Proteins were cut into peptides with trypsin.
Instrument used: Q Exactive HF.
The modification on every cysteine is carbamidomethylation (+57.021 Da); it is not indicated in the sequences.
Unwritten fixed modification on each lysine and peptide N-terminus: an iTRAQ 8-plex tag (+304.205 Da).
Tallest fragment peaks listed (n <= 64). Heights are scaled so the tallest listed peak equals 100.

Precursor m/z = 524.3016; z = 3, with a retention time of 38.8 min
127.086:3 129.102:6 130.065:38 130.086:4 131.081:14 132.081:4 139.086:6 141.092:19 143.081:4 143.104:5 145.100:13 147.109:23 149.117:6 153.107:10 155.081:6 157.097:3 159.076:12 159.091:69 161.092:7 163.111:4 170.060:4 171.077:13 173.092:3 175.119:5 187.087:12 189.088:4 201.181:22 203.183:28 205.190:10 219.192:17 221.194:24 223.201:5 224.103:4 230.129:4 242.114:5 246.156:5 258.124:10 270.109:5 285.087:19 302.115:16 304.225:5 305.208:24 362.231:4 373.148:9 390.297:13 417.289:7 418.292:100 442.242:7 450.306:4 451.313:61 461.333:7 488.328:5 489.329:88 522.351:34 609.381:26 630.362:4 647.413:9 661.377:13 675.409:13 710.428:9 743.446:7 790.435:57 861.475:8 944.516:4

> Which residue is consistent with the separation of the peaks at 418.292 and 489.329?
The peaks are 71.037 apart, matching alanine (A) with residue mass 71.037.

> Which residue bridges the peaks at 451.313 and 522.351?
A difference of 71.038 is observed; it matches alanine (A), residue mass 71.037.

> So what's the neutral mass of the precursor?
1569.883 Da, from (m/z − 1.00728) × 3.

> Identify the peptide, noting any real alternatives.
LAWDATSAK [confident]

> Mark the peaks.
131.081 internal SA-CO, 155.081 internal AT-H2O, 159.076 internal SA, 159.091 imm W, 173.092 internal AT, 305.208 intact tag, 373.148 internal AWD, 390.297 a1, 418.292 b1, 451.313 y1, 461.333 a2, 489.329 b2, 522.351 y2, 609.381 y3, 647.413 a3, 675.409 b3, 710.428 y4, 790.435 b4, 861.475 b5

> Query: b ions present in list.
b1, b2, b3, b4 and b5.

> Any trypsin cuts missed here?
It has none.